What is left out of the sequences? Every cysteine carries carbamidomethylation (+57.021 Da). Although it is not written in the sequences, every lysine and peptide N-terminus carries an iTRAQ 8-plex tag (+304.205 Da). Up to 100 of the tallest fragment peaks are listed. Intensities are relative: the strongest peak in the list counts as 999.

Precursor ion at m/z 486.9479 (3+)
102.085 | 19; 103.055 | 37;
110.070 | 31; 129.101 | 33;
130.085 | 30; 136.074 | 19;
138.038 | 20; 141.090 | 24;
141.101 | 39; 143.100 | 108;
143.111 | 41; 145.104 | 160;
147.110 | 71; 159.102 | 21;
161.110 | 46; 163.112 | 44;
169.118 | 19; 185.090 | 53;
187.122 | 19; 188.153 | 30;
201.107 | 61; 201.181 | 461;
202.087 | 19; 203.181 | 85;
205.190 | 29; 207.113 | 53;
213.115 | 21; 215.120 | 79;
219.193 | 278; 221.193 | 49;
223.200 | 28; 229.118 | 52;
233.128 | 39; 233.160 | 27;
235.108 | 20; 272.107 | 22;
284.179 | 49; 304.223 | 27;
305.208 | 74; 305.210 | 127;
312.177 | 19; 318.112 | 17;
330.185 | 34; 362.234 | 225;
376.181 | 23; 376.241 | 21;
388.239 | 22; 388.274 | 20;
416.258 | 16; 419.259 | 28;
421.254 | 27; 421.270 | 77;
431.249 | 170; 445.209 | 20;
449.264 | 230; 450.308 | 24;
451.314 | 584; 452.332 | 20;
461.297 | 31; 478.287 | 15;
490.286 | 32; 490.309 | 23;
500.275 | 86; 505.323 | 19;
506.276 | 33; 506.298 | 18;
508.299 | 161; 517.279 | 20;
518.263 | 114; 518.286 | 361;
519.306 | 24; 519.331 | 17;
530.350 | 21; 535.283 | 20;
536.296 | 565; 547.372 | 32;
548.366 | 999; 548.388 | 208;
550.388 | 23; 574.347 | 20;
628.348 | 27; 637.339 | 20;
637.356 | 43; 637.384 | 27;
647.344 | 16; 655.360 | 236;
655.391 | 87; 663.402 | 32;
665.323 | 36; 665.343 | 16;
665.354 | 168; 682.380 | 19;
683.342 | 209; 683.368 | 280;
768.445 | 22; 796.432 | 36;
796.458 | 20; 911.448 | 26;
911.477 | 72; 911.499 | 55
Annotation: y(1) 451.31, y(2) 548.37, y(3) 663.40, b(1) 362.23, b(2) 449.26, b(3) 536.30, b(4) 683.37, b(5) 796.46, b(6) 911.48, b(2)-H2O 431.25, b(3)-H2O 518.29, b(4)-H2O 665.35, a(2) 421.27, a(3) 508.30, a(5) 768.45, internal SF-CO 207.11, internal LD 229.12, internal SF 235.11, internal FLD 376.18, cleaved tag 305.21
Proposed peptide: GSSFLDPK
ID confidence: 99%
Other possibilities: none close
PTMs: only the fixed ones
Molecular formula: C52[13C]14H107N15[15N]2O19
Mass error: -8.3 ppm
Explained intensity: 51%
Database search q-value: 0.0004
Residues the ladder does not order: none

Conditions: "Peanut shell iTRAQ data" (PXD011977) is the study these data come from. Source organism: Arachis hypogaea. Proteins were digested with trypsin. Instrument used: TripleTOF 5600.